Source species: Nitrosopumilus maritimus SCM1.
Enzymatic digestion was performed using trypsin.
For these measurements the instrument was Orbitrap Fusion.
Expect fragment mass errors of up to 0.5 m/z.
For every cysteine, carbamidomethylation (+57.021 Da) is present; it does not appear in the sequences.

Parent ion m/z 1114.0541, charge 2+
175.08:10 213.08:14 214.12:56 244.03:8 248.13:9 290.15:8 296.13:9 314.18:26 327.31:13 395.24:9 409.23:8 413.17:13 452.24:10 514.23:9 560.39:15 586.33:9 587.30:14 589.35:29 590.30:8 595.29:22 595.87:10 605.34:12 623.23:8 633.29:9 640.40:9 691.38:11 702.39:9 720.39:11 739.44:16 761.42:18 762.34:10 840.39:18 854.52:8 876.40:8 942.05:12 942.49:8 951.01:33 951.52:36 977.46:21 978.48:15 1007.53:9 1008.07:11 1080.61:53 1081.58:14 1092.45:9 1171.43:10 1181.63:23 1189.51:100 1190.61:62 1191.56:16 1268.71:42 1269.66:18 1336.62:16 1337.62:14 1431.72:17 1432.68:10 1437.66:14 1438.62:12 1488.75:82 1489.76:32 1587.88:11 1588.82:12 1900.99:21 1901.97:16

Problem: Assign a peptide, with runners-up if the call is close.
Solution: VNIPDTVGYSTPEYMAQITK
Reliability: high

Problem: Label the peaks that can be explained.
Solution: 1488.75 (y13) | 214.12 (b2) | 1080.61 (y9) | 1268.71 (y11) | 951.01 (y17++) | 1489.76 (y13 13C) | 1181.63 (y10) | 1900.99 (y17) | 1269.66 (y11 13C) | 1431.72 (y12) | 1901.97 (y17 13C) | 739.44 (b7) | 560.39 (y5) | 1081.58 (y9 13C) | 327.31 (b3) | 1588.82 (y14 13C) | 942.05 (y17-H2O++) | 691.38 (y6) | 1587.88 (y14) | 1432.68 (y12 13C) | 248.13 (y2) | 640.40 (b6) | 1007.53 (y18++) | 854.52 (y7) | 623.23 (b6-NH3) | 942.49 (b9-NH3)